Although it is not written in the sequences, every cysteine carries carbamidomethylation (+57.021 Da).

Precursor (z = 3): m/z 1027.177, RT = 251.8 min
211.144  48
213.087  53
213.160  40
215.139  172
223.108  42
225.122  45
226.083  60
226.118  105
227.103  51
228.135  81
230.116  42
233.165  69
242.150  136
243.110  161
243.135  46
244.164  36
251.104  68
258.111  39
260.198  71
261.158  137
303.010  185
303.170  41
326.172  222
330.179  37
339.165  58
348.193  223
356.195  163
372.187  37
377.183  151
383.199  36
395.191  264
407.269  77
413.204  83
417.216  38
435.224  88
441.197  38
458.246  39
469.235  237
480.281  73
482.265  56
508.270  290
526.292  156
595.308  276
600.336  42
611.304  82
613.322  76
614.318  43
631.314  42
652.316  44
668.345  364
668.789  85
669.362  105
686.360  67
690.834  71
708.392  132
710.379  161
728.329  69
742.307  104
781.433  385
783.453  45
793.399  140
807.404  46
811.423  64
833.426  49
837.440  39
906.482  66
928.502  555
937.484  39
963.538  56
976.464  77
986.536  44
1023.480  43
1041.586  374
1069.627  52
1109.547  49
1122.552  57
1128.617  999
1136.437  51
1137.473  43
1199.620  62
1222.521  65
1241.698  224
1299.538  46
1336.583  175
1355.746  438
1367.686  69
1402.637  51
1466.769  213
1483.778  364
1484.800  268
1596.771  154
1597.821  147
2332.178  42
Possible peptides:
  LAYSN(+0.98)GKDDEQNFIQNLSLFLCTFLK [0.80]
  LAYSNGKDDEQ(+0.98)NFIQNLSLFLCTFLK [0.15]
Localization is not certain.
From protein: Exportin-1 (XPO1, O14980) | Location: 306-331
Peak identities under the best match: 223.108 -> int YS-CO, 228.135 -> int NL, 230.116 -> int EQ-CO, 233.165 -> int FI-CO, 242.150 -> int IQ, 243.110 -> int QN, 251.104 -> int YS, 258.111 -> int EQ, 260.198 -> y2+, 261.158 -> int FI, 330.179 -> b3-H2O+, 348.193 -> b3+, 356.195 -> int IQN, 407.269 -> y3+, 417.216 -> b4-H2O+, 435.224 -> b4+, 668.345 -> y5+, 668.789 -> b12++, 669.362 -> y11-H2O++, 781.433 -> y6+, 928.502 -> y7+, 976.464 -> b17++, 1041.586 -> y8+, 1128.617 -> y9+, 1222.521 -> b11+, 1241.698 -> y10+, 1336.583 -> b12+, 1355.746 -> y11+, 1466.769 -> y12-NH3+, 1483.778 -> y12+

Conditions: Taxonomy: Homo sapiens. Recorded for this sample: material: high-grade serous ovarian tumour tissue; clinical group: high-grade serous ovarian cancer. The peptides come from proteins digested with trypsin. Note that fragmentation was by HCD.